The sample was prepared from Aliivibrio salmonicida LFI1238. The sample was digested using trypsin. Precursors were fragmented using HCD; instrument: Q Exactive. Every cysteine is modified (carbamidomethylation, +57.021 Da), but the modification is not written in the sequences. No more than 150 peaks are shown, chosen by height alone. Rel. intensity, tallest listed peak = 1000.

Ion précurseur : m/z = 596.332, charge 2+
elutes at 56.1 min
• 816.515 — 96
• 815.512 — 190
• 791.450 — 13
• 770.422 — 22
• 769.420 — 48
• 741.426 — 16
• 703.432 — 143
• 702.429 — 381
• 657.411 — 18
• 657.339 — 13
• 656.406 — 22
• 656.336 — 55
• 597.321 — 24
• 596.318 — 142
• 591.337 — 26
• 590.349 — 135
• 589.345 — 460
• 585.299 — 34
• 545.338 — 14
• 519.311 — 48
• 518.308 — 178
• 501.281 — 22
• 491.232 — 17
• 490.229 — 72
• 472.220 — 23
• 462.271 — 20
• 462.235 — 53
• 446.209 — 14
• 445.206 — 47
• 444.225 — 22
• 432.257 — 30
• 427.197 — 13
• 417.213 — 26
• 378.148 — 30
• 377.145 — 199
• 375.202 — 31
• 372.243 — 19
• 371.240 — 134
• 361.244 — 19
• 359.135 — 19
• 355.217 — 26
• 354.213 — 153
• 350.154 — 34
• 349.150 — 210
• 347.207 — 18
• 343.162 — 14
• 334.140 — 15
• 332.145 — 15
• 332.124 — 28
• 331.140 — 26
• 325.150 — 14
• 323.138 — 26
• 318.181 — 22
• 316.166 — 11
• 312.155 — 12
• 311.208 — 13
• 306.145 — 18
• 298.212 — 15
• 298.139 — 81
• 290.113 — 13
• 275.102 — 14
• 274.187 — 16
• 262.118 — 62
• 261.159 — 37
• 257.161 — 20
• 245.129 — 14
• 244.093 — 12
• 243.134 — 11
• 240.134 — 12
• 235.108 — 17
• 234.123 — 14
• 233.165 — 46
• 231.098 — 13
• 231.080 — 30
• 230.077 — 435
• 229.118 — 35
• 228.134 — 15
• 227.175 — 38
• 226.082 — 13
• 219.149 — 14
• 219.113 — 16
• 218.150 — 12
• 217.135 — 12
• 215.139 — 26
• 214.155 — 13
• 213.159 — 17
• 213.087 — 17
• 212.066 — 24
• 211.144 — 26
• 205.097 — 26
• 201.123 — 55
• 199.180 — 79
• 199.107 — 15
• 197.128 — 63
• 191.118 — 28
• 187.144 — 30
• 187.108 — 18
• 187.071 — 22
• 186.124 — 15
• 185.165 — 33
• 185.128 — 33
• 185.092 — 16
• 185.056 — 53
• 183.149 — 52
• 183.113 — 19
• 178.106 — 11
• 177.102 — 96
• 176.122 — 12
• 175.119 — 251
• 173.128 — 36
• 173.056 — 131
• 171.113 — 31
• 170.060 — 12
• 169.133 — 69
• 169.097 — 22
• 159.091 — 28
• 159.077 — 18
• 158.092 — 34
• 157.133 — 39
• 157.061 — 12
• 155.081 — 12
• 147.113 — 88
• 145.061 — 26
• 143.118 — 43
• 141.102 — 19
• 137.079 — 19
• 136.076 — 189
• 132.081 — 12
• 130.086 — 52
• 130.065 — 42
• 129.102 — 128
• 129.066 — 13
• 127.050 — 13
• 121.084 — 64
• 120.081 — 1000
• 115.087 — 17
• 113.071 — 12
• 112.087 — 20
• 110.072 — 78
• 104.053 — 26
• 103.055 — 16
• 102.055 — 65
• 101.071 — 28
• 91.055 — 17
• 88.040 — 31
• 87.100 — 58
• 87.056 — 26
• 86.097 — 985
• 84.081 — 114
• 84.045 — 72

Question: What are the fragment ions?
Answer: 175.119 y1 +R, 274.187 y2 +V, 371.240 y3 +P, 518.308 y4 +F, 589.345 y5 +A, 702.429 y6 +I, 815.512 y7 +L, 173.056 b2 +DG, 230.077 b3 +G, 377.145 b4 +F, 490.229 b5 +L, 158.092 y1-NH3, 257.161 y2-NH3, 354.213 y3-NH3, 501.281 y4-NH3, 212.066 b3-H2O, 359.135 b4-H2O, 472.220 b5-H2O, 585.299 b6-H2O, 656.336 b7-H2O, 88.040 a1, 145.061 a2, 349.150 a4, 462.235 a5, 157.133 int(IA-CO), 169.133 int(PV-CO), 177.102 int(GF-CO), 185.128 int(IA), 191.118 int(AF-CO), 197.128 int(PV), 199.180 int(LI-CO), 205.097 int(GF), 217.135 int(FP-CO), 219.113 int(AF), 227.175 int(LI), 233.165 int(FL-CO), 245.129 int(FP), 261.159 int(FL), 262.118 int(GGF), 298.212 int(LIA), 316.166 int(AFP), 318.181 int(GFL), 375.202 int(GGFL), 86.097 immonium L/I, 112.087 immonium R-NH3, 120.081 immonium F, 87.100 immonium L/I+i, 121.084 immonium F+i, 176.122 y1+i, 178.106 int(GF-CO)+i, 231.080 b3+i, 350.154 a4+i, 355.217 y3-NH3+i, 372.243 y3+i, 378.148 b4+i, 491.232 b5+i, 519.311 y4+i, 590.349 y5+i, 657.339 b7-H2O+i, 703.432 y6+i, 816.515 y7+i

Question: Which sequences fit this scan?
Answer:
1. DGGFLIAFPVR, probability 0.99

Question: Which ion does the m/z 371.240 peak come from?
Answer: The peak at m/z 371.240 is y3: the last 3 residues (PVR), charge 1+.